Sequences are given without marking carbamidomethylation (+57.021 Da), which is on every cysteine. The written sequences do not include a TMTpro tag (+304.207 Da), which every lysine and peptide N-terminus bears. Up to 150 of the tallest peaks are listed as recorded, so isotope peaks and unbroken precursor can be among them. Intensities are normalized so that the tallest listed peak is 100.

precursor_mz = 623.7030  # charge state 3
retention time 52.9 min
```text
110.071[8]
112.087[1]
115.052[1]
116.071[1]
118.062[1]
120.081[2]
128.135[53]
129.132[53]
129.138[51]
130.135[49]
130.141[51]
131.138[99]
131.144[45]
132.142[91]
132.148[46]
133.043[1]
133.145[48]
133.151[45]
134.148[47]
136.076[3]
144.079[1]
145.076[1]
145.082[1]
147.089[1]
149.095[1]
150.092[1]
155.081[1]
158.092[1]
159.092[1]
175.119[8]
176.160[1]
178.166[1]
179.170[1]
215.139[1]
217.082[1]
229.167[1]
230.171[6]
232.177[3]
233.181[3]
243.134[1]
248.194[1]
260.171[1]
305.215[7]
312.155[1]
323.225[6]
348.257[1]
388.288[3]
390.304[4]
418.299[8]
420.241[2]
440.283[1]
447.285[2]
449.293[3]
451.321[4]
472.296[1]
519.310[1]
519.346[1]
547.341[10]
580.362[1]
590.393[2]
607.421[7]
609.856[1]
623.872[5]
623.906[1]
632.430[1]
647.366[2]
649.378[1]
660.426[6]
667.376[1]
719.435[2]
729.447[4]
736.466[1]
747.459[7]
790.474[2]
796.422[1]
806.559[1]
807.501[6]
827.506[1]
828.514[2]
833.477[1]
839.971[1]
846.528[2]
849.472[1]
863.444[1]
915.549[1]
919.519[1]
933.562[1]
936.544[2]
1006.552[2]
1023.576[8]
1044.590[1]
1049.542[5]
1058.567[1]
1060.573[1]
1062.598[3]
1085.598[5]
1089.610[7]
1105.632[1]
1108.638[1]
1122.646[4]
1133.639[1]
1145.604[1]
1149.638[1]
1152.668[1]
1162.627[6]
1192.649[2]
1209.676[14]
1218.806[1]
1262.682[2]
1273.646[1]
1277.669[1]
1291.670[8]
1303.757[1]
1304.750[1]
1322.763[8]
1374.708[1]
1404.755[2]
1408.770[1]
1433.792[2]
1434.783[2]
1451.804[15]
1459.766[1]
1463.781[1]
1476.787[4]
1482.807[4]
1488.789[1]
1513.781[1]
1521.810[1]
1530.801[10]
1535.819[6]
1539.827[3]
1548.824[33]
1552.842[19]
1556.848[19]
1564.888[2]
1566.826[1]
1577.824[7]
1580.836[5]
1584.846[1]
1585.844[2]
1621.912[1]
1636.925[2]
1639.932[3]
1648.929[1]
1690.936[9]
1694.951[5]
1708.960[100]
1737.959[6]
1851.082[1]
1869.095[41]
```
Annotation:
175.119 → y(1)
607.421 → y(2)
736.466 → y(3)
807.501 → y(4)
936.544 → y(5)
1023.576 → y(6)
1122.646 → y(7)
1209.676 → y(8)
1322.763 → y(9)
1451.804 → y(10)
418.299 → b(1)
547.341 → b(2)
660.426 → b(3)
747.459 → b(4)
846.528 → b(5)
933.562 → b(6)
1062.598 → b(7)
1133.639 → b(8)
1262.682 → b(9)
158.092 → y(1)-17
590.393 → y(2)-17
719.435 → y(3)-17
790.474 → y(4)-17
919.519 → y(5)-17
1006.552 → y(6)-17
1192.649 → y(8)-17
1304.750 → y(9)-18
1433.792 → y(10)-18
729.447 → b(4)-18
828.514 → b(5)-18
915.549 → b(6)-18
1044.590 → b(7)-18
390.304 → a(1)
519.346 → a(2)
632.430 → a(3)
1869.095 → precursor
112.087 → imm(R-17)
305.215 → cleaved tag
128.135 → reporter
129.132 → reporter
129.138 → reporter
130.135 → reporter
130.141 → reporter
131.138 → reporter
131.144 → reporter
132.142 → reporter
132.148 → reporter
133.145 → reporter
133.151 → reporter
134.148 → reporter
1434.783 → y(10)-18 M+1
Proposed peptide: IEISVSEAEKR (very high)
PTMs: only the fixed ones | Elemental formula: C69[13C]14H143N17[15N]4O26 | Precursor mass error: +0.4 ppm | Matched intensity: 70% | Backbone bonds with an ion: 10 of 10 | Neutral mass: 1868.087 Da | Residues whose order the peaks leave open: none

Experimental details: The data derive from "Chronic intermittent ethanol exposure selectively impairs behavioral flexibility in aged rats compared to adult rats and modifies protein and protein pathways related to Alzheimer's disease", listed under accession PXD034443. The sample was obtained from Rattus norvegicus. Sample details: material: hippocampus; time: aged (70 weeks old at start); tmt mix: ethanol gavage and water gavage rats; fraction: 1. For digestion, trypsin was used. Analysis was carried out on Q Exactive HF.